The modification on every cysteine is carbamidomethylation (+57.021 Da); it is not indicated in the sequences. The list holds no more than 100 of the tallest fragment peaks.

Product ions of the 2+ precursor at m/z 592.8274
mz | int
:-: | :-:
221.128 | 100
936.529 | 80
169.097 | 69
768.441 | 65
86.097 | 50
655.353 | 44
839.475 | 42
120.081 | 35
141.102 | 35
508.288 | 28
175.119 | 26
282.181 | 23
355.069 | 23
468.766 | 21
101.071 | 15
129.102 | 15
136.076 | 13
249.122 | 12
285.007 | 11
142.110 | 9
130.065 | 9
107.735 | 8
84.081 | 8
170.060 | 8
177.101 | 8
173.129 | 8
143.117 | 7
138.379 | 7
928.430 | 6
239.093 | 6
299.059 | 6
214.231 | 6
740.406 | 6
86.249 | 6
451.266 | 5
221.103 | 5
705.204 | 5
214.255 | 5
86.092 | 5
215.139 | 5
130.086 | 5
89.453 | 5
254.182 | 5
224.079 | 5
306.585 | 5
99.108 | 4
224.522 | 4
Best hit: TFPALFGLYR, 0.99
Modifications: none
Monoisotopic mass: 1183.6390 Da
Error: +1.1 ppm
Share of listed intensity explained: 74%
Species: Aspergillus brasiliensis
Stretches of unproven order: T1-F2, L8-Y9
Labelled peaks: 175.119 [y1 +R] | 451.266 [y3 +LY] | 508.288 [y4 +G] | 655.353 [y5 +F] | 768.441 [y6 +L] | 839.475 [y7 +A] | 936.529 [y8 +P] | 468.766 [y8++] | 249.122 [b2 +TF] | 221.128 [a2] | 141.102 [internal-PA-CO] | 169.097 [internal-PA] | 282.181 [internal-PAL] | 86.097 [L/I immonium] | 120.081 [F immonium] | 136.076 [Y immonium]

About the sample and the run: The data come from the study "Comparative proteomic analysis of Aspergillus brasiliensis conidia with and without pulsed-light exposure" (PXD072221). The sample comes from Aspergillus brasiliensis CBS 101740. Proteins briefly migrated in SDS-PAGE, excised as a single band, cysteines alkylated, trypsin digested; label-free LC-MS/MS on a Q Exactive HF. Experimental condition: strain: CBS 101740; material: conidia; treatment: pulsed light; dose: 1.24 J/cm2. The proteins were cleaved with trypsin. Acquisition was done on Q Exactive HF.